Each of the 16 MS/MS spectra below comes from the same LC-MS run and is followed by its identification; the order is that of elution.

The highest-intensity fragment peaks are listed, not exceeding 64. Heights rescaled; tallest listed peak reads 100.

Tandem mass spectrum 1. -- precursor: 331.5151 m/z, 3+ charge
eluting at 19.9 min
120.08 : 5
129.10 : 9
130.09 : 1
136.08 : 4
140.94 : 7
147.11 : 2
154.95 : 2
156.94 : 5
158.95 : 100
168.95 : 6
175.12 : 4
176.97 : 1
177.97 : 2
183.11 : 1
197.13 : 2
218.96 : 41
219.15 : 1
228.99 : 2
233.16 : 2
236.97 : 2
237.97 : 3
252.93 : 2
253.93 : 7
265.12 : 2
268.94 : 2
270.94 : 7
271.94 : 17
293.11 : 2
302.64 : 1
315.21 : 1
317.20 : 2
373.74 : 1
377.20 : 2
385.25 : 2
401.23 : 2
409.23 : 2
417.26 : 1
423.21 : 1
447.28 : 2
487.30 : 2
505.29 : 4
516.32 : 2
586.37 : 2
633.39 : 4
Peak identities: 120.08 imm F; 175.12 y1; 136.08 imm Y; 302.64 y4^2
Candidates:
1) LKFHEYR, good, 85%
Calculated mass: 991.5240 Da
Share of listed intensity explained: 5%
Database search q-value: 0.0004

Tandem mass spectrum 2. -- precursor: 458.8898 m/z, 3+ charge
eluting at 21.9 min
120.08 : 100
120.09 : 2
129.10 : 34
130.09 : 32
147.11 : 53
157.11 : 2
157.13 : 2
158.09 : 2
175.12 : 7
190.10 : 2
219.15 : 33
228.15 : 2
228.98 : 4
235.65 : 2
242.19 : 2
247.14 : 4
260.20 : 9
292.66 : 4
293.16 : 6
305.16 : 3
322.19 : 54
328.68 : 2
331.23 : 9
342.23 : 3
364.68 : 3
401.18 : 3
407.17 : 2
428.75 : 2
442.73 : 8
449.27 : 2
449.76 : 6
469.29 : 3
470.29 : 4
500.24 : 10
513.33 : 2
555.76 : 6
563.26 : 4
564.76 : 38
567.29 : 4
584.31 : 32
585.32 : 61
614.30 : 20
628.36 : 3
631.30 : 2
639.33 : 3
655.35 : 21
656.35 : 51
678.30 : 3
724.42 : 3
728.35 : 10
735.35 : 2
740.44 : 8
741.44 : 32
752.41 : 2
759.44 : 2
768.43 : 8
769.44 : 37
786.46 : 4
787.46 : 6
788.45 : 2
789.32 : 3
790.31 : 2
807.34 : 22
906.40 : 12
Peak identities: 120.08 imm F; 322.19 y2; 564.76 y9^2; 219.15 a2; 614.30 y10^2; 728.35 y6; 500.24 y8^2; 442.73 y7^2; 175.12 y1; 555.76 y9-H2O^2; 247.14 b2; 305.16 y2-NH3; 401.18 int. EDR; 364.68 y6^2; 407.17 int. PGHD; 158.09 y1-NH3; 631.30 y5; 157.11 y1-H2O
Candidates:
1) FVEDRPGHDFR, firm, 99%
Calculated mass: 1373.6476 Da
Share of listed intensity explained: 37%
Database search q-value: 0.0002

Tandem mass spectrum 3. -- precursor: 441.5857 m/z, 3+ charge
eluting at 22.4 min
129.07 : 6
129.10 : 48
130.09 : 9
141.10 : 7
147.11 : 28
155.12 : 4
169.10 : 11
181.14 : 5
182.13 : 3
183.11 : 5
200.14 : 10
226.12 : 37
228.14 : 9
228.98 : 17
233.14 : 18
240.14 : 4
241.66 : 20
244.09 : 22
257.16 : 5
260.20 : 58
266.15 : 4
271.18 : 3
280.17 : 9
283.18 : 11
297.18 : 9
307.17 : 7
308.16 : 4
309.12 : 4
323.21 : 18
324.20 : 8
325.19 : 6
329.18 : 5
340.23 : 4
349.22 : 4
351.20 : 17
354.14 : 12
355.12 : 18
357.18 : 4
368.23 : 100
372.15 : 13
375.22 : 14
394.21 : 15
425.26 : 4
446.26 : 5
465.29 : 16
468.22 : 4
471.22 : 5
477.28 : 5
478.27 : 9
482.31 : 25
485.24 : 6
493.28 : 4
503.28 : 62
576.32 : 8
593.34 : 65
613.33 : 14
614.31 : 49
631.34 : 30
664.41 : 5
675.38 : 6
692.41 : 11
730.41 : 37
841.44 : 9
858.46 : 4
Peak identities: 368.23 b4; 593.34 b6; 503.28 y5; 260.20 y2; 614.31 y6-NH3; 129.10 y1-H2O; 730.41 y7; 226.12 int. PQ; 631.34 y6; 147.11 y1; 244.09 int. GAD; 233.14 b5^2; 351.20 b4-NH3; 394.21 int. PAPQ; 375.22 y3; 613.33 y6-H2O; 372.15 int. QGAD; 169.10 int. AP; 692.41 b7; 200.14 b2; 478.27 y9^2; 841.44 y8-NH3; 297.18 b6^2; 228.14 int. QV; 130.09 y1-NH3; 280.17 b3-NH3; 576.32 b6-NH3; 307.17 y6-H2O^2; 141.10 int. AP-CO; 129.07 int. GA; 675.38 b7-NH3; 325.19 int. PQV; 446.26 y4; 183.11 b2-NH3; 664.41 a7; 340.23 a4; 266.15 int. PAP; 240.14 int. APA; 357.18 int. GADL; 493.28 int. PAPQV; 182.13 b2-H2O
Candidates:
1) KAPAPQVQGADLK, firm, 99%
Calculated mass: 1321.7354 Da
Share of listed intensity explained: 79%
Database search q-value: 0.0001

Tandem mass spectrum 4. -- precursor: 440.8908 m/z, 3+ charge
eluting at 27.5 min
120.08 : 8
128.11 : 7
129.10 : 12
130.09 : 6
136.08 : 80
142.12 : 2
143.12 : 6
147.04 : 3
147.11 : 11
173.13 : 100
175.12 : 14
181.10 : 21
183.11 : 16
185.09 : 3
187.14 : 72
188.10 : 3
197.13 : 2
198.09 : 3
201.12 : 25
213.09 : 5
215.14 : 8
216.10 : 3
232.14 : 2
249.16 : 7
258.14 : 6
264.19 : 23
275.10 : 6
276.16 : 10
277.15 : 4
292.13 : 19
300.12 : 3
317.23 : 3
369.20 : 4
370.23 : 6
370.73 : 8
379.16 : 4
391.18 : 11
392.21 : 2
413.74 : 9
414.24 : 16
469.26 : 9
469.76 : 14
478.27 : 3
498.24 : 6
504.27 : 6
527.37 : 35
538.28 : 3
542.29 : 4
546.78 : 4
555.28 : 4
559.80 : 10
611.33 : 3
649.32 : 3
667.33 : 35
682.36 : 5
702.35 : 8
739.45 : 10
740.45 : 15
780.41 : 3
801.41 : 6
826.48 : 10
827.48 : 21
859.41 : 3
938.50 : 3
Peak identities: 136.08 imm Y; 201.12 a2; 129.10 y1-H2O; 147.11 y1; 702.35 y6; 120.08 imm F; 130.09 y1-NH3; 801.41 y7; 546.78 y10^2; 555.28 y5; 538.28 int. PGHVF; 392.21 y4
Candidates:
1) EVPGHVFYSSAK, firm, 99%
Calculated mass: 1319.6510 Da
Share of listed intensity explained: 22%
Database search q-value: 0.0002
Probable co-eluting peptide: TIYIDEK (2+), giving 215.14 b2; 276.16 y2; 391.18 y3; 504.27 y4; 667.33 y5; 780.41 y6

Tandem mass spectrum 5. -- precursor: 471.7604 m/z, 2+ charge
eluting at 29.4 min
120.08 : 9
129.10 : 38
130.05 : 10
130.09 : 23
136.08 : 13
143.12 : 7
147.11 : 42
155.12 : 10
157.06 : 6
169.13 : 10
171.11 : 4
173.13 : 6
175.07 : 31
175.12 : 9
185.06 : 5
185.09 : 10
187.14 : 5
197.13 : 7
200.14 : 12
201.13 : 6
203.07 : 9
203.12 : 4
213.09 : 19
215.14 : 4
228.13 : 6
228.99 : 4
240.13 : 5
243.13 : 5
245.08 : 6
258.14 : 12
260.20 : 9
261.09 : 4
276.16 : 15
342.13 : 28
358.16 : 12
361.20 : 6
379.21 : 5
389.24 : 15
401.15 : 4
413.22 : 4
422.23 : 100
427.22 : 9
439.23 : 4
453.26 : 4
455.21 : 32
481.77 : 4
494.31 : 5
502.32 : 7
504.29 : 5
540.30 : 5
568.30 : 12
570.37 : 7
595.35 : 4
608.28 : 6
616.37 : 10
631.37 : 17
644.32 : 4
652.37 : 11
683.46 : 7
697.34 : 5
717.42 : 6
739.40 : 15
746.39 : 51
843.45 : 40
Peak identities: 422.23 y7^2; 746.39 y6; 147.11 y1; 843.45 y7; 129.10 y1-H2O; 455.21 int. PDEI; 342.13 int. PDE; 130.09 y1-NH3; 213.09 int. PD; 631.37 y5; 389.24 y3; 276.16 y2; 258.14 y2-H2O; 358.16 int. DEI; 568.30 int. PDEII; 185.09 int. PD-CO; 169.13 a2; 502.32 y4; 197.13 b2; 245.08 int. DE; 697.34 int. PDEIIE; 243.13 int. EI; 215.14 int. EI-CO; 413.22 y7-H2O^2
Candidates:
1) VPDEIIEK, firm, 99%
Calculated mass: 941.5070 Da
Share of listed intensity explained: 64%
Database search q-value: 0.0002

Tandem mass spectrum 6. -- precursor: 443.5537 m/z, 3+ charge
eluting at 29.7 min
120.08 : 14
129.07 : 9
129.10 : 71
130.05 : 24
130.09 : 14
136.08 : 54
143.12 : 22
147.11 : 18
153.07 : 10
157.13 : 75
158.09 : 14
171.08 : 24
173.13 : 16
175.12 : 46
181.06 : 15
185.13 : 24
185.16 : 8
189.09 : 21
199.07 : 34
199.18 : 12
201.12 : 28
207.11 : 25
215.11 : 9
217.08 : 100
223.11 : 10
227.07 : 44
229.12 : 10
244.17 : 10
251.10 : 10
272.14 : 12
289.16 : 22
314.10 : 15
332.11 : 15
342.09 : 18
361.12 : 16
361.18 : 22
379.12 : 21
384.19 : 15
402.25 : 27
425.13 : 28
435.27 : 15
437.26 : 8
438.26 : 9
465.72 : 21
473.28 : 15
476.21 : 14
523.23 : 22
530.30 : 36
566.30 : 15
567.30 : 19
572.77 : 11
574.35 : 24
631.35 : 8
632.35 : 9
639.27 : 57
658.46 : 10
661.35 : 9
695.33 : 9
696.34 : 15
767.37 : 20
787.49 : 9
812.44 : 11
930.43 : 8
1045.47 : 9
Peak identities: 157.13 a2; 639.27 y5; 136.08 imm Y; 175.12 y1; 185.13 b2; 361.18 y3; 523.23 y8^2; 465.72 y7^2; 767.37 y6; 384.19 y6^2; 158.09 y1-NH3; 476.21 y4; 572.77 y9^2; 1045.47 y8; 930.43 y7
Candidates:
1) ALVDYKYDGER, firm, 98%
Calculated mass: 1327.6408 Da
Share of listed intensity explained: 30%
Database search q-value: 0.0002

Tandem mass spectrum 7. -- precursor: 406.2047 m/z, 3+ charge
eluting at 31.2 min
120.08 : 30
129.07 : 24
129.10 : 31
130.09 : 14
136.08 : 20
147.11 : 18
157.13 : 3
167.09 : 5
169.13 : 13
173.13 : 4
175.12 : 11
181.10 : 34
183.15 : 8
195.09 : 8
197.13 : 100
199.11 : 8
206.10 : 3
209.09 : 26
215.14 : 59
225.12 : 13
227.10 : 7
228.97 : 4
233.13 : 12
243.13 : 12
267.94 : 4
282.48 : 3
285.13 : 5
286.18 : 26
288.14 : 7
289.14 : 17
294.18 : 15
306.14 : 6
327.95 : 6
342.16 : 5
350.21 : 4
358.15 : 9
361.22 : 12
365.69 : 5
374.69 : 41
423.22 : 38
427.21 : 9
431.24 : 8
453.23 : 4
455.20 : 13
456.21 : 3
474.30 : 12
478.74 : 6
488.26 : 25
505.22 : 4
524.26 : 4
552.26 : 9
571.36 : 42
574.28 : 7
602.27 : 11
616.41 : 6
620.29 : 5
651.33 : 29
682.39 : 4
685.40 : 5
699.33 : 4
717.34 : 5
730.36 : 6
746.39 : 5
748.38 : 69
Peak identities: 748.38 y6; 215.14 a2; 374.69 y6^2; 423.22 y7^2; 129.10 y1-H2O; 120.08 imm F; 651.33 y5; 209.09 int. EP-H2O; 488.26 y4; 136.08 imm Y; 147.11 y1; 294.18 y2; 130.09 y1-NH3; 225.12 b2-H2O; 455.20 int. PYGH; 243.13 b2; 602.27 int. PYGHF; 552.26 int. PPYGH; 358.15 int. YGH; 199.11 int. EP-CO; 431.24 y3; 195.09 int. GH; 227.10 int. EP; 478.74 y8-H2O^2; 285.13 int. HF; 342.16 int. GHF; 167.09 int. GH-CO; 505.22 int. YGHF; 699.33 int. PPYGHF; 282.48 y7^3
Candidates:
1) EIEPPYGHFK, firm, 99%
Calculated mass: 1215.5924 Da
Share of listed intensity explained: 57%
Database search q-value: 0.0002

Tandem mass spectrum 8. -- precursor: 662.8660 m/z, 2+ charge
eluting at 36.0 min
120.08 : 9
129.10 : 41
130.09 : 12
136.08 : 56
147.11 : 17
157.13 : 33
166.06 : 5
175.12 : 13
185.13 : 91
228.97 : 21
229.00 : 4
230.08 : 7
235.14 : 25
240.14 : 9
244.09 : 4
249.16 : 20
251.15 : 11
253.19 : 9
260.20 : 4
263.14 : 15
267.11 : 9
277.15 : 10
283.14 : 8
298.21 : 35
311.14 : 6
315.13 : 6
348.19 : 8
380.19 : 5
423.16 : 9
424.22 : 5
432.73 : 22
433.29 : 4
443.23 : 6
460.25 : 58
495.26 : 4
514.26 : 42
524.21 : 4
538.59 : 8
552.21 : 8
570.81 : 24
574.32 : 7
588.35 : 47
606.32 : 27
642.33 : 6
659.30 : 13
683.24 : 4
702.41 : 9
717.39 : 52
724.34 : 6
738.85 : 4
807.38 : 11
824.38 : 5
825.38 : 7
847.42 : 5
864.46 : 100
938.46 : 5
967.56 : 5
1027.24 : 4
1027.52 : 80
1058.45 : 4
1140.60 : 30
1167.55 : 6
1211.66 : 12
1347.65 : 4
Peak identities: 864.46 y7; 185.13 b2; 1027.52 y8; 460.25 y4; 136.08 imm Y; 717.39 y6; 588.35 y5; 514.26 y8^2; 298.21 b3; 157.13 a2; 1140.60 y9; 606.32 y10^2; 570.81 y9^2; 432.73 y7^2; 249.16 int. LY-CO; 175.12 y1; 277.15 int. LY; 120.08 imm F; 283.14 int. YF-CO; 348.19 int. ALY; 443.23 y4-NH3; 311.14 int. YF; 847.42 y7-NH3; 424.22 int. LYF; 495.26 int. ALYF
Candidates:
1) IALYFEKPSTR, firm, 99%
Calculated mass: 1323.7187 Da
Share of listed intensity explained: 69%
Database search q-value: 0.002

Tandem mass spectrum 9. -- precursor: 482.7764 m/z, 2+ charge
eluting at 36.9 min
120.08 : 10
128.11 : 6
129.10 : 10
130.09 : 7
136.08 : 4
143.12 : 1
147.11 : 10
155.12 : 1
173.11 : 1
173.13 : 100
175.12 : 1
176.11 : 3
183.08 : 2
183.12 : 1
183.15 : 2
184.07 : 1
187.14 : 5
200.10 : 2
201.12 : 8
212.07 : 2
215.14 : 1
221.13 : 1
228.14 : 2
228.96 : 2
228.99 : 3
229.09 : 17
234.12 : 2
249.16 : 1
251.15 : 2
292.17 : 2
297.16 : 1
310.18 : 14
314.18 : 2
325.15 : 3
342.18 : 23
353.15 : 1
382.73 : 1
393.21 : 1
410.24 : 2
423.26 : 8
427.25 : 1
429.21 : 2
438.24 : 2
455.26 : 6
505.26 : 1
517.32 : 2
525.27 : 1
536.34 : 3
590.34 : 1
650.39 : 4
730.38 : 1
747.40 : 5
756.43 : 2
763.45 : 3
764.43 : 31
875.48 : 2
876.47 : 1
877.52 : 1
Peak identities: 173.13 a2; 764.43 y6; 342.18 int. INN; 229.09 int. NN; 310.18 y2; 147.11 y1; 129.10 y1-H2O; 201.12 b2; 423.26 y3; 130.09 y1-NH3; 455.26 int. INNL; 747.40 y6-NH3; 136.08 imm Y; 650.39 y5; 536.34 y4; 228.14 int. IN; 292.17 y2-H2O; 429.21 b4; 525.27 b5-NH3; 297.16 b3-H2O; 877.52 y7; 183.12 b2-H2O
Candidates:
1) SINNLLYK, firm, 99%
Calculated mass: 963.5389 Da
Share of listed intensity explained: 77%
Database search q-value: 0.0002

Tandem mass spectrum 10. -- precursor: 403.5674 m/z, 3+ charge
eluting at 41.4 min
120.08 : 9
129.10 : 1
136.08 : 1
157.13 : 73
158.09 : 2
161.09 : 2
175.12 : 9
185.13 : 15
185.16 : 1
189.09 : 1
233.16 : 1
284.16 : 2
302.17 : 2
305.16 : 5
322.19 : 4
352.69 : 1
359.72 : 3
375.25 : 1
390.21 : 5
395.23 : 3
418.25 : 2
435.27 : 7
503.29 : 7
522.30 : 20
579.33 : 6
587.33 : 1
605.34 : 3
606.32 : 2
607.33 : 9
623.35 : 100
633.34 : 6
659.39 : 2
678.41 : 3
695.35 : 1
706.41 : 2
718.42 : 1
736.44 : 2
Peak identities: 175.12 y1; 120.08 b2-NH3^2; 607.33 b5; 503.29 y4; 390.21 y3; 678.41 a6; 706.41 b6; 158.09 y1-NH3; 659.39 y6; 375.25 a3
Candidates:
1) RVFFGVLNTR, good, 90%
Calculated mass: 1207.6826 Da
Share of listed intensity explained: 16%
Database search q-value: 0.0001

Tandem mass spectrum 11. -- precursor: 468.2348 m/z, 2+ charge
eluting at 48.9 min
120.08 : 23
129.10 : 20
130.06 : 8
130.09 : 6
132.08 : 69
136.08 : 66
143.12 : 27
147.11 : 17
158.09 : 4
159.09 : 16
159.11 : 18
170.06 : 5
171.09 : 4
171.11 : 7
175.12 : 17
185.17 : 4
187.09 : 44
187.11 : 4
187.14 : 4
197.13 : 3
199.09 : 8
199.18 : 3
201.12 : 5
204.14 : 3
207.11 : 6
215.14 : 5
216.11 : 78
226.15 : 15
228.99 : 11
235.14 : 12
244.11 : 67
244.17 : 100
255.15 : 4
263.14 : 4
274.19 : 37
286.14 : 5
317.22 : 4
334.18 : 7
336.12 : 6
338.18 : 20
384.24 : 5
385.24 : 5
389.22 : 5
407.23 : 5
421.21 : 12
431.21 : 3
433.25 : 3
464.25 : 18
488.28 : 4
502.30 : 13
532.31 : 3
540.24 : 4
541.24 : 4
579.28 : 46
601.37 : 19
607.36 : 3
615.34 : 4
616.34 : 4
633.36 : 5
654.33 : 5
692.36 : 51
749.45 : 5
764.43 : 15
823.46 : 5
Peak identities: 244.17 y2; 216.11 a2; 244.11 b2; 136.08 imm Y; 692.36 y6; 579.28 y5; 129.10 y1-H2O; 464.25 y4; 147.11 y1; 159.09 imm W; 226.15 y2-H2O; 130.09 y1-NH3; 336.12 int. DGY; 286.14 int. LDG; 389.22 y3-H2O; 407.23 y3; 431.21 y7-NH3^2
Candidates:
1) GWLDGYPK, firm, 99%
Calculated mass: 934.4549 Da
Share of listed intensity explained: 52%
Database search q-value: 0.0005

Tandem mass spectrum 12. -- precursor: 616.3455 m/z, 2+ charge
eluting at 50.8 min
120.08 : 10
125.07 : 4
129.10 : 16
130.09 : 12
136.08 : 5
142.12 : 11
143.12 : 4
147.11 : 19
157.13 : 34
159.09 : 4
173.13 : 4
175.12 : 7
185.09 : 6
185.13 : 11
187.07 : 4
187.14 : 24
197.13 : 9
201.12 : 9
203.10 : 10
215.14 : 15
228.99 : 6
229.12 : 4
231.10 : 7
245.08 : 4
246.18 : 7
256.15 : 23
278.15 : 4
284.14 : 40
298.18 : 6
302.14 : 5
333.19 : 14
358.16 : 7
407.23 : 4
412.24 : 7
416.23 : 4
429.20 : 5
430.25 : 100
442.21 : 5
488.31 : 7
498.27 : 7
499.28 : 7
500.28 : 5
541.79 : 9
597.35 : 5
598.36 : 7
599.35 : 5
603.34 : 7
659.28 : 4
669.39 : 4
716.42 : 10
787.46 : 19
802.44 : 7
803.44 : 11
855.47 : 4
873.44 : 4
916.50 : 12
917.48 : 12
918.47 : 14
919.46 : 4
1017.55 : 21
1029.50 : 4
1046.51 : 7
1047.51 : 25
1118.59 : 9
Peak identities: 187.14 a2; 1017.55 y9; 147.11 y1; 787.46 y7; 129.10 y1-H2O; 215.14 b2; 130.09 y1-NH3; 916.50 y8; 716.42 y6; 197.13 b2-H2O; 1118.59 y10; 488.31 y4; 603.34 y5; 358.16 int. LDE; 246.18 y2; 298.18 b3-H2O; 429.20 int. EALD
Candidates:
1) ITTEALDEIVK, firm, 99%
Calculated mass: 1230.6707 Da
Share of listed intensity explained: 29%
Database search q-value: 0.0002

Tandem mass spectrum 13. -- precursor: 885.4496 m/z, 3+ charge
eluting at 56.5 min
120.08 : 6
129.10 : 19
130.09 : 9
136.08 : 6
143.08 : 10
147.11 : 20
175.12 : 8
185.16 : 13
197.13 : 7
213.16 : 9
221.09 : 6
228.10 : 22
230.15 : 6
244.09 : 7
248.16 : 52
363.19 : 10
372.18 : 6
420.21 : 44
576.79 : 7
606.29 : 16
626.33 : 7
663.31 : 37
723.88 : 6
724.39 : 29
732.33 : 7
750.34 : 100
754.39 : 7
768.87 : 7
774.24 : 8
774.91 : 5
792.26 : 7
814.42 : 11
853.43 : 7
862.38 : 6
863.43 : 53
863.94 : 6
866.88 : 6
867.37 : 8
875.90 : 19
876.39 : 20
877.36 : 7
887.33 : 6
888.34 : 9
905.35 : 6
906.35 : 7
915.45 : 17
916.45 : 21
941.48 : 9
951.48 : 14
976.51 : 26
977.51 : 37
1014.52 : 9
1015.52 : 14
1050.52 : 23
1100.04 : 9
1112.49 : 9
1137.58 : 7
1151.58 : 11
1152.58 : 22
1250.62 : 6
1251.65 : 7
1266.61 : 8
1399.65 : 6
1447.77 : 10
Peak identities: 863.43 y17^2; 1050.52 y21^2; 951.48 y10; 185.16 a2; 814.42 y9; 213.16 b2; 941.48 y19^2; 1100.04 y22^2; 175.12 y1; 1266.61 y13; 754.39 y15^2; 1137.58 y12; 120.08 imm F
Candidates:
1) LVENVSMGVAFQIESVHGAGSPAAQR, good, 90%
Calculated mass: 2653.3282 Da
Share of listed intensity explained: 19%
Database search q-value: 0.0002

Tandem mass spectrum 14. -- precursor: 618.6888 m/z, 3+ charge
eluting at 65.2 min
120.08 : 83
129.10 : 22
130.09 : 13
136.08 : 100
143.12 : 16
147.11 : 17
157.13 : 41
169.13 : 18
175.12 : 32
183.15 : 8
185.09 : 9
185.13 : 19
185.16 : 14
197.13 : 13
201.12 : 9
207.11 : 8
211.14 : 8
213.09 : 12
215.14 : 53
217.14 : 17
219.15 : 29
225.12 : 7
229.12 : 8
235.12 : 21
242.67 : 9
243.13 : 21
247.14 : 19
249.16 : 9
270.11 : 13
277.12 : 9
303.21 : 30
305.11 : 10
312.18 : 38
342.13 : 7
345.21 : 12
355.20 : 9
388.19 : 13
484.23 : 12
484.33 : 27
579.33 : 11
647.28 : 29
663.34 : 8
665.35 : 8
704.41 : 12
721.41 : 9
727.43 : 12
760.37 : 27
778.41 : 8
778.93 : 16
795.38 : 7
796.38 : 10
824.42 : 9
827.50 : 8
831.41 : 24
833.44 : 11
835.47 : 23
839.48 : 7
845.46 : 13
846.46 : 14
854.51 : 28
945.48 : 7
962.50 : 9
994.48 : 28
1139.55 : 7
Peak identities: 157.13 a2; 175.12 y1; 303.21 y2; 835.47 y14^2; 185.13 b2; 778.93 y13^2; 388.19 y6^2; 945.48 y8
Candidates:
1) AIIELLQKLGMEPDKR, good, 90%
Calculated mass: 1853.0445 Da
Share of listed intensity explained: 16%
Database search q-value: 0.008

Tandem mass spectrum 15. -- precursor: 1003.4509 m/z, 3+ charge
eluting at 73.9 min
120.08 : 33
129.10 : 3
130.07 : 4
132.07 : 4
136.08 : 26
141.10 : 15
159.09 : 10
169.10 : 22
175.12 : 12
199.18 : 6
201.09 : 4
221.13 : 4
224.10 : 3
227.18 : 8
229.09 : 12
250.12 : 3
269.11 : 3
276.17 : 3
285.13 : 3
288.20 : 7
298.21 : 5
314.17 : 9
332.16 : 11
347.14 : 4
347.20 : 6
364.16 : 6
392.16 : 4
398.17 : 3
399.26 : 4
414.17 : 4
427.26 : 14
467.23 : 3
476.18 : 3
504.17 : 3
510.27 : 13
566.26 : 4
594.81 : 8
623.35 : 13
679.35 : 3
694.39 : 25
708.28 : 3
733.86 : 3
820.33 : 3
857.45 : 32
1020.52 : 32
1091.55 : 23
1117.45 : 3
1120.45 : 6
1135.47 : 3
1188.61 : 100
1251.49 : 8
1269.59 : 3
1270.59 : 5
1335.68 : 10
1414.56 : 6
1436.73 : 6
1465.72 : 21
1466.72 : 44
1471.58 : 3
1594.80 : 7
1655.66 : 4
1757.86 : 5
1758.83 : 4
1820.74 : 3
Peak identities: 1188.61 y10; 120.08 imm F; 857.45 y7; 1020.52 y8; 136.08 imm Y; 694.39 y6; 1091.55 y9; 169.10 int. PA; 141.10 int. PA-CO; 510.27 y4; 623.35 y5; 229.09 b3; 175.12 y1; 332.16 int. PAY; 1335.68 y11; 159.09 imm W; 594.81 y10^2; 1251.49 b10; 1594.80 y14; 1120.45 b9; 1414.56 b11; 364.16 a4; 1436.73 y12; 347.20 y3; 1757.86 y15; 566.26 int. PAYYA; 1655.66 b14-H2O; 392.16 b4; 1471.58 b12; 504.17 b5-NH3; 679.35 int. PAYYAL; 398.17 int. AYY; 276.17 y2; 285.13 int. FH; 269.11 int. HM; 1820.74 b15
Candidates:
1) GGNYEWEFHMYGTTFPAYYALYATR, firm, 99%
Calculated mass: 3007.3276 Da
Share of listed intensity explained: 72%
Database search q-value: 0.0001
Probable co-eluting peptide: ILAEIPVSESYELASDLR (2+), giving 227.18 b2; 288.20 y2; 298.21 b3; 427.26 b4; 1269.59 y11; 1465.72 y13

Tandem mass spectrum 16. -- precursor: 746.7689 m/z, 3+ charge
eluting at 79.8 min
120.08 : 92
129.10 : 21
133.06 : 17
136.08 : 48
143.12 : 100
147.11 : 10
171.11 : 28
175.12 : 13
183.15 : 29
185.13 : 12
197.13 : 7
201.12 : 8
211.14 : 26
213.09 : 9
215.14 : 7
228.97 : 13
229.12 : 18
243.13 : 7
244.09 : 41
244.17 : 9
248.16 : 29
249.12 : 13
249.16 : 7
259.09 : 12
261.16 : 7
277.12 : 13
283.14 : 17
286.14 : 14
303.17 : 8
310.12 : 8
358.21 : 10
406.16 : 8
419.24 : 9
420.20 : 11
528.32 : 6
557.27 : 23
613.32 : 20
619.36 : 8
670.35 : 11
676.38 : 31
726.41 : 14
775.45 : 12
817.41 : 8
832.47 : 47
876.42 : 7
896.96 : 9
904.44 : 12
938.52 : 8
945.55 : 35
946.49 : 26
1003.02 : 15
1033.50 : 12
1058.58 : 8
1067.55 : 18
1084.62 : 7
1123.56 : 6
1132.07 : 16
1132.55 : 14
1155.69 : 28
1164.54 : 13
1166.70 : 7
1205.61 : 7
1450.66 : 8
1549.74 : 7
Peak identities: 120.08 imm F; 832.47 y8; 945.55 y9; 676.38 y6; 1155.69 y11; 613.32 b6; 726.41 b7; 175.12 y1; 775.45 y7; 185.13 b2; 358.21 int. PIF; 419.24 y3; 619.36 y5
Candidates:
1) LAEELGIPIFPIIGVGSLPFR, firm, 99%
Calculated mass: 2237.2824 Da
Share of listed intensity explained: 29%
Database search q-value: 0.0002

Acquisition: Protease: trypsin. How were the spectra acquired? On Orbitrap Exploris 480, using HCD.